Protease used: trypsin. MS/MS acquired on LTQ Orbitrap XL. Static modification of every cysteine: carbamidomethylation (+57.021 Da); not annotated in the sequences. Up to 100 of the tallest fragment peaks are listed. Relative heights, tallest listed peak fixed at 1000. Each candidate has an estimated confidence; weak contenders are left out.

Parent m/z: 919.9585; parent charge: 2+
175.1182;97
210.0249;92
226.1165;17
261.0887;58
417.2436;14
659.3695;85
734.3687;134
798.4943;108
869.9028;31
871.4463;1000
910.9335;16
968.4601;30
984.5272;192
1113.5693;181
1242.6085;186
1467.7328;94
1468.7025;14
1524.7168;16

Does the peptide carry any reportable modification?
No, none.

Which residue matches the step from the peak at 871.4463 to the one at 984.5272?
Gap of 113.0809 observed, consistent with residue mass 113.0841 for leucine or isoleucine (L/I).

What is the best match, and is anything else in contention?
GIGSGPQEEIPDELLER
Match probability: 99%

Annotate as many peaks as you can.
175.12 y1; 226.12 int. PQ; 417.24 y3; 659.37 y5; 734.37 y12^2+; 871.45 y7; 910.93 precursor-18^2+; 968.46 b10; 984.53 y8; 1113.57 y9; 1242.61 y10; 1467.73 y12

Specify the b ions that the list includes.
b10.